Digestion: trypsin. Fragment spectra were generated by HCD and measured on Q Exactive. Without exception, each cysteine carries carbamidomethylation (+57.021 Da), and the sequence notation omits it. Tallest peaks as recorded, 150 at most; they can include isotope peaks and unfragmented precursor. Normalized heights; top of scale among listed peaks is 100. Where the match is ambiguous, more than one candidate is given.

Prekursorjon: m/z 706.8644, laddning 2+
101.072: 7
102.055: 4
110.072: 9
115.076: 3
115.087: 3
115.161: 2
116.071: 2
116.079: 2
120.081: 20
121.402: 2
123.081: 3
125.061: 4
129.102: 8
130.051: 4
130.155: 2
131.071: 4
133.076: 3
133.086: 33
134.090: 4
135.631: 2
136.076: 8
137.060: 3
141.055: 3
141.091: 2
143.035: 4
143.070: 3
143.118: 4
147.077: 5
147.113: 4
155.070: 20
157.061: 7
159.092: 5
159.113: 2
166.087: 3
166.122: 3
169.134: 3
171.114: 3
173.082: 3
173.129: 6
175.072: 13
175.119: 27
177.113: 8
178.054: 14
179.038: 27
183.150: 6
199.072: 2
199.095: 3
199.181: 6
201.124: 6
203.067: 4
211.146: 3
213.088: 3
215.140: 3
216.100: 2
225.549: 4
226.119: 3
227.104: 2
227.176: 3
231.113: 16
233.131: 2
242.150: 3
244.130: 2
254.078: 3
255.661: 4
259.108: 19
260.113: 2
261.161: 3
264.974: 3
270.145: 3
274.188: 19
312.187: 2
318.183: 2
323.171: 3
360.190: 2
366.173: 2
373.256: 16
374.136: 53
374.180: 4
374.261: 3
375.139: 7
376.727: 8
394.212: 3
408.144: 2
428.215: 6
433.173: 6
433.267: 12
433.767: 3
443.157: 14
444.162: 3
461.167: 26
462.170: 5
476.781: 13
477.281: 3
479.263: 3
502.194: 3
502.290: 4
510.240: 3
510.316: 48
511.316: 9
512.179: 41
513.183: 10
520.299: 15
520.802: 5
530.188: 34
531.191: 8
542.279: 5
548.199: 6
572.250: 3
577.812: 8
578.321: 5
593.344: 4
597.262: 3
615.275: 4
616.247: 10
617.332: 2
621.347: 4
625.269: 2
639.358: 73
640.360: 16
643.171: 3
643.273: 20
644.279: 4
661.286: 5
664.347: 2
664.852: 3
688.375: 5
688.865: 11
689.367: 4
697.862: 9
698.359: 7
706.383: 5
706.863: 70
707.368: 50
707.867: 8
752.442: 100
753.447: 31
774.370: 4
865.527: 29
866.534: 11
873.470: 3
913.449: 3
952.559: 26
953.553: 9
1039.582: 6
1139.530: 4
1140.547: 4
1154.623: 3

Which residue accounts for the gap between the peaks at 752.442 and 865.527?
Between the peaks lies a gap of 113.085, matching leucine or isoleucine (L/I), for which the residue mass is 113.084.

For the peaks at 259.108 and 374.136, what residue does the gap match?
The separation is 115.028, consistent with aspartate (D) at residue mass 115.027.

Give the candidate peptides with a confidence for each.
#1 [Gln->pyro-Glu]-QFDSSIIEHVVR [99%]

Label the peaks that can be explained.
175.119 [y(1)+], 274.188 [y(2)+], 373.256 [y(3)+], 510.316 [y(4)+], 639.358 [y(5)+], 752.442 [y(6)+], 376.727 [y(6)++], 865.527 [y(7)+], 433.267 [y(7)++], 952.559 [y(8)+], 476.781 [y(8)++], 1039.582 [y(9)+], 520.299 [y(9)++], 1154.623 [y(10)+], 577.812 [y(10)++], 259.108 [b(2)+], 374.136 [b(3)+], 461.167 [b(4)+], 548.199 [b(5)+], 661.286 [b(6)+], 774.370 [b(7)+], 1139.530 [b(10)+], 621.347 [y(5)-H2O+], 443.157 [b(4)-H2O+], 530.188 [b(5)-H2O+], 643.273 [b(6)-H2O+], 231.113 [a(2)+], 433.173 [a(4)+], 697.862 [p-H2O++], 706.863 [p++], 147.077 [internal SS-CO], 157.061 [internal SS-H2O], 173.129 [internal SI-CO], 175.072 [internal SS], 199.181 [internal II-CO], 201.124 [internal SI], 203.067 [internal DS], 227.176 [internal II], 479.263 [internal IEHV], 101.072 [imm(Q)], 102.055 [imm(E)], 110.072 [imm(H)], 120.081 [imm(F)], 260.113 [b(2)+ isotope], 374.261 [y(3)+ isotope], 375.139 [b(3)+ isotope], 433.767 [y(7)++ isotope], 444.162 [b(4)-H2O+ isotope], 462.170 [b(4)+ isotope], 477.281 [y(8)++ isotope], 511.316 [y(4)+ isotope], 520.802 [y(9)++ isotope], 531.191 [b(5)-H2O+ isotope], 640.360 [y(5)+ isotope], 644.279 [b(6)-H2O+ isotope], 698.359 [p-H2O++ isotope], 707.368 [p++ isotope], 707.867 [p++ 2nd isotope], 753.447 [y(6)+ isotope], 866.534 [y(7)+ isotope]

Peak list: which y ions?
y1, y2, y3, y4, y5, y6, y7, y8, y9 and y10.